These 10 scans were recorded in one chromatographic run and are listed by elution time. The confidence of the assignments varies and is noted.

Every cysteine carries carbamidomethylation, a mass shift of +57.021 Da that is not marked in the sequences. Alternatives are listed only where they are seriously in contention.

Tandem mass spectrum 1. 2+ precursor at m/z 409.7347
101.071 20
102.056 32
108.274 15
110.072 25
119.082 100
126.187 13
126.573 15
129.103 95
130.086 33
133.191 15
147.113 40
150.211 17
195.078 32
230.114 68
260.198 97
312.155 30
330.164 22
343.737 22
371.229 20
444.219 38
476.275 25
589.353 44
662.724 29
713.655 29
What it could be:
#1 TQISEIK (strong)
PTMs: none
Molecular formula: C35H63N9O13
Theoretical neutral mass: 817.4545 Da
Explained intensity: 60%
Bonds covered: 4 of 6
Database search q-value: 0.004
Peak labels: imm. Q = 101.071; imm. E = 102.056; y1-H2O = 129.103; y1-NH3 = 130.086; y1 = 147.113; b2 = 230.114; y2 = 260.198; ISE-H2O internal = 312.155; ISE internal = 330.164; y3-H2O = 371.229; y4 = 476.275; y5 = 589.353

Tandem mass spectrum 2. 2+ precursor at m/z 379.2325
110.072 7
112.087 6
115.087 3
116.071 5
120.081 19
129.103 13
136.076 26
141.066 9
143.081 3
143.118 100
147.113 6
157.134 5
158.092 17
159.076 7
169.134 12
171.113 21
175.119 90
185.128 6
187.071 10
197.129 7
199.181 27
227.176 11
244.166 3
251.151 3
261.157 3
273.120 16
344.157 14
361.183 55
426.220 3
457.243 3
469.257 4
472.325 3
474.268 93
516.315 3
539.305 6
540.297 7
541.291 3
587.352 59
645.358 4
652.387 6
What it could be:
#1 GIIIADR (moderate)
Peak labels: imm. R-NH3 = 112.087; a2 = 143.118; IA-CO internal = 157.134; y1-NH3 = 158.092; AD-CO internal = 159.076; b2 = 171.113; y1 = 175.119; IA internal = 185.128; AD internal = 187.071; II-CO internal = 199.181; II internal = 227.176; y2-NH3 = 273.120; y3-NH3 = 344.157; y3 = 361.183; y4-NH3 = 457.243; y4 = 474.268; y5 = 587.352

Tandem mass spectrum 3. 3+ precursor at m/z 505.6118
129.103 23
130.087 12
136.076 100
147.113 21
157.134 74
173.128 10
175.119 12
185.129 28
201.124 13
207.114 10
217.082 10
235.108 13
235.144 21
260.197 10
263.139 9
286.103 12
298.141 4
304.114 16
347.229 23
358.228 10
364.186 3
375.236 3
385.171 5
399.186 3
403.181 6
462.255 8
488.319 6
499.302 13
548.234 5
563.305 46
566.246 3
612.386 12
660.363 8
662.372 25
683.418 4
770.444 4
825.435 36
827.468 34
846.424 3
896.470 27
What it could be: unknown
Part of the spectrum fits: IAYVTDSIK, 2+, precursor 505.28. Ions: y1 = 147.113; b2 = 185.129; y2 = 260.197; y3 = 347.229; y4 = 462.255; y5 = 563.305; y6 = 662.372; y7 = 825.435; y8 = 896.470

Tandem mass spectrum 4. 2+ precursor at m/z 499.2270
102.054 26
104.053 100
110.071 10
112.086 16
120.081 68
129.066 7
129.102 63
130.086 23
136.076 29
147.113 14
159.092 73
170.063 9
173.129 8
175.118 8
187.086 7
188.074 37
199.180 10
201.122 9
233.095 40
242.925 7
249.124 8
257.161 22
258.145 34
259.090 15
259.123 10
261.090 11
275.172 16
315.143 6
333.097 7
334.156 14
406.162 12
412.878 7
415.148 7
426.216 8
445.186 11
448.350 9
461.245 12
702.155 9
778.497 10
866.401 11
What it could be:
#1 MEEFWQK (strong)
PTMs: none
Molecular formula: C46H64N10O13S
Theoretical neutral mass: 996.4375 Da
Explained intensity: 70%
Bonds covered: 5 of 6
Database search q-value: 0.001
Peak labels: imm. E = 102.054; imm. M = 104.053; imm. F = 120.081; y1-H2O = 129.102; y1-NH3 = 130.086; y1 = 147.113; imm. W = 159.092; a2 = 233.095; y2-H2O = 257.161; y2-NH3 = 258.145; EE internal = 259.090; b2 = 261.090; y2 = 275.172; WQ internal = 315.143; FW internal = 334.156; EEF internal = 406.162; y3 = 461.245; y6 = 866.401

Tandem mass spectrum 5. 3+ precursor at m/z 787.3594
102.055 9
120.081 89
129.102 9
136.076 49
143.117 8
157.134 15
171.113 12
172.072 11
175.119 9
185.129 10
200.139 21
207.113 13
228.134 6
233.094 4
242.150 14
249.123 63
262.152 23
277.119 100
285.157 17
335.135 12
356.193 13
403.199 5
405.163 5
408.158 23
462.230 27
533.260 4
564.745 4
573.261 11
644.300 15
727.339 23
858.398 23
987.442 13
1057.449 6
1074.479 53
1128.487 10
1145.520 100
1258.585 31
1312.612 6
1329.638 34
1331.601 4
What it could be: unidentified

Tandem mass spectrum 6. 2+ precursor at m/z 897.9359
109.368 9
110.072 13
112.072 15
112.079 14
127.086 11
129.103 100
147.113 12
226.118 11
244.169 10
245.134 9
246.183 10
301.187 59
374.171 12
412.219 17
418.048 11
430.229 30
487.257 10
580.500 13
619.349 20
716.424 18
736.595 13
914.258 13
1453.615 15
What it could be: unassigned

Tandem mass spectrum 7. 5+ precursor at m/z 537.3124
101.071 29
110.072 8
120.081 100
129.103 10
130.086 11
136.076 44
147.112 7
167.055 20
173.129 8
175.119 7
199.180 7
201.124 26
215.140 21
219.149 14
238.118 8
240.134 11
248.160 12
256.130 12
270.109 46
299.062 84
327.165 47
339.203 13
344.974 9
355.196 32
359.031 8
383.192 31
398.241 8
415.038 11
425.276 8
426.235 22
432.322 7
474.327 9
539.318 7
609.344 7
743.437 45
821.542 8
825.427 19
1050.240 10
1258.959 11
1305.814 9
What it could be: unidentified
Part of the spectrum fits: SPAAVLSLQPGDIITK, 3+, precursor 537.31. Ions: y1 = 147.112; y2 = 248.160; b3 = 256.130; b4 = 327.165; b5 = 426.235; y4 = 474.327; b6 = 539.318

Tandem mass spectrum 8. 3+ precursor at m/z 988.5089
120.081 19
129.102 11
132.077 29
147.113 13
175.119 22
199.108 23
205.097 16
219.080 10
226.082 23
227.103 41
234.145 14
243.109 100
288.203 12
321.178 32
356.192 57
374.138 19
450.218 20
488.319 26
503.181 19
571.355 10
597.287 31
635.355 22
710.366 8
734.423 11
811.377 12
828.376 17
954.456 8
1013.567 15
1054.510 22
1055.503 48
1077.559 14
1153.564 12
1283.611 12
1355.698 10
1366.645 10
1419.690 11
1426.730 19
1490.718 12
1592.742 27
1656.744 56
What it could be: no peptide assigned

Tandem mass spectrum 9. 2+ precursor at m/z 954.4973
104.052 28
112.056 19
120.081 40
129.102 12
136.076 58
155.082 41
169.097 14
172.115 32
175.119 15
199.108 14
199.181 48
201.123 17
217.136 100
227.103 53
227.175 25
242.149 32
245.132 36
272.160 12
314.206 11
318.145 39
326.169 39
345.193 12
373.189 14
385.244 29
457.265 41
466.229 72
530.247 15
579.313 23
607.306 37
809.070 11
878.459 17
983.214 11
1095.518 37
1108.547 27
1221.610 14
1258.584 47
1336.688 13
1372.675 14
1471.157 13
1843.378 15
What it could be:
#1 MIAGLNSITEGELIFGDK (strong)
PTMs: none
Molecular formula: C84H138N20O28S
Theoretical neutral mass: 1906.9710 Da
Explained intensity: 36%
Bonds covered: 6 of 17
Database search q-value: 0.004
Peak labels: imm. M = 104.052; imm. F = 120.081; y1-H2O = 129.102; a2 = 217.136; IAG internal = 242.149; b2 = 245.132; a4 = 345.193; b4 = 373.189; y4 = 466.229; y5 = 579.313; y8 = 878.459; y10 = 1108.547

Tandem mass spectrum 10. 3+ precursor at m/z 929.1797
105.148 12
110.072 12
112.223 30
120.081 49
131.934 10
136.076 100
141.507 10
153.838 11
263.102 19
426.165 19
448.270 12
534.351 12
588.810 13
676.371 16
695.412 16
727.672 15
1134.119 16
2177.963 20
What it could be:
#1 FDYLINPFHLQPGLLLDLDITSIK (very weak)
#2 FDYLINPFHLQPGLLLDIDITSIK (very weak)
The sequence fits with Ile and with Leu.
Peak labels for the first candidate: imm. H = 110.072; imm. F = 120.081; imm. Y = 136.076; b2 = 263.102; b3 = 426.165; y4 = 448.270

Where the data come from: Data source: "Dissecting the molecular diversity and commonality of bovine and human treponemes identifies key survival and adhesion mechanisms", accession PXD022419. Recorded for this sample: organism: Treponema pedis; material: cell pellet. For digestion, trypsin was used. The mass spectrometer used for acquisition was Q Exactive.